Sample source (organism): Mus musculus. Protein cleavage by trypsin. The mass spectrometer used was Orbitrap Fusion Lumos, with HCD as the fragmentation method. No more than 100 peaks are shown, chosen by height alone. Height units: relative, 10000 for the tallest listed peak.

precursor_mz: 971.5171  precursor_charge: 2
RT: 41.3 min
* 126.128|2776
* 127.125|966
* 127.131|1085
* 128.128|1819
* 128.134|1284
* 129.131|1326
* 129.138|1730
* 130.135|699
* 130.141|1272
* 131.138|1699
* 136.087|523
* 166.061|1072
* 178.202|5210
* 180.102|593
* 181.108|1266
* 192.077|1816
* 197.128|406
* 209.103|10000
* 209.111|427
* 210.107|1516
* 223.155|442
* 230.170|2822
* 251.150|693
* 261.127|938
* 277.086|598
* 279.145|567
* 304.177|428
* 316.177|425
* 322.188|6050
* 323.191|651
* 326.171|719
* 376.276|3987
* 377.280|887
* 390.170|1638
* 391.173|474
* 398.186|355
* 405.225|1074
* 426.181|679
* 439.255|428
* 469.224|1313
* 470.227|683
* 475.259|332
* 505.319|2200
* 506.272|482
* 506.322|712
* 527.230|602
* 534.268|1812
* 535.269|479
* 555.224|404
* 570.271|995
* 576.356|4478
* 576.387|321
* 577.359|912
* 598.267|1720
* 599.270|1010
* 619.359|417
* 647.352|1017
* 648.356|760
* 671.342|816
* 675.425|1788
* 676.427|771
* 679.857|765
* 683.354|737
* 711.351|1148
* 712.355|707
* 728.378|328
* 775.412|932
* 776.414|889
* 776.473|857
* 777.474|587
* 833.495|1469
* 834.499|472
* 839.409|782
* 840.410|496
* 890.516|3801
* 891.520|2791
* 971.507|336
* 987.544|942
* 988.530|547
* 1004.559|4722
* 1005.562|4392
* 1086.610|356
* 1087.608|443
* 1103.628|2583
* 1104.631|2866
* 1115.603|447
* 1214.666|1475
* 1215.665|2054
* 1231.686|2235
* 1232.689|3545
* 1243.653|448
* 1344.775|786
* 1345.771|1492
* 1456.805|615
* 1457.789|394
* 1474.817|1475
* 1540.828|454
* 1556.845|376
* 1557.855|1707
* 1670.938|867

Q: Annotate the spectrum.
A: y(1) at 376.276, y(2) at 505.319, y(3) at 576.356, y(4) at 675.425, y(5) at 776.473, y(6) at 833.495, y(7) at 890.516, y(8) at 1004.559, y(9) at 1103.628, y(10) at 1231.686, y(11) at 1344.775, b(2) at 209.103, b(3) at 322.188, b(4) at 469.224, b(5) at 598.267, b(6) at 711.351, b(7) at 839.409, y(9)-NH3 at 1086.610, y(10)-NH3 at 1214.666, y(13)-CH4SO at 1556.845, b(3)-H2O at 304.177, b(4)-CH4SO at 405.225, b(5)-CH4SO at 534.268, b(6)-CH4SO at 647.352, b(7)-CH4SO at 775.412, a(2) at 181.108, a(5) at 570.271, a(6) at 683.354, internal-HL-CO at 223.155, internal-HL at 251.150, internal-LM[Oxidation] at 261.127, internal-M[Oxidation]E at 277.086, internal-LM[Oxidation]E at 390.170, internal-HLM[Oxidation] at 398.186, internal-HLM[Oxidation]E at 527.230, tag ion at 230.170, reporter at 126.128, reporter at 127.125, reporter at 127.131, reporter at 128.128, reporter at 128.134, reporter at 129.131, reporter at 129.138, reporter at 130.135, reporter at 130.141, reporter at 131.138, b(2) isotope at 210.107, b(3) isotope at 323.191, y(1) isotope at 377.280, internal-LM[Oxidation]E isotope at 391.173, b(4) isotope at 470.227, y(2) isotope at 506.322, b(5)-CH4SO isotope at 535.269, y(3) isotope at 577.359, b(5) isotope at 599.270, b(6)-CH4SO isotope at 648.356, y(4) isotope at 676.427, b(6) isotope at 712.355, b(7)-CH4SO isotope at 776.414, y(5) isotope at 777.474, y(6) isotope at 834.499, b(7) isotope at 840.410, y(7) isotope at 891.520, y(8) isotope at 1005.562, y(9)-NH3 isotope at 1087.608, y(9) isotope at 1104.631, y(10)-NH3 isotope at 1215.665

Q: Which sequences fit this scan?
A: AHLM[Oxidation]EIQVNGGTVAEK[TMT6plex] (prob. 99%)

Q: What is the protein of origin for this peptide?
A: Large ribosomal subunit protein uL3 (Rpl3, P27659), residues 178 to 193.

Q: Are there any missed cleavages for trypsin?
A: Missed sites: 0.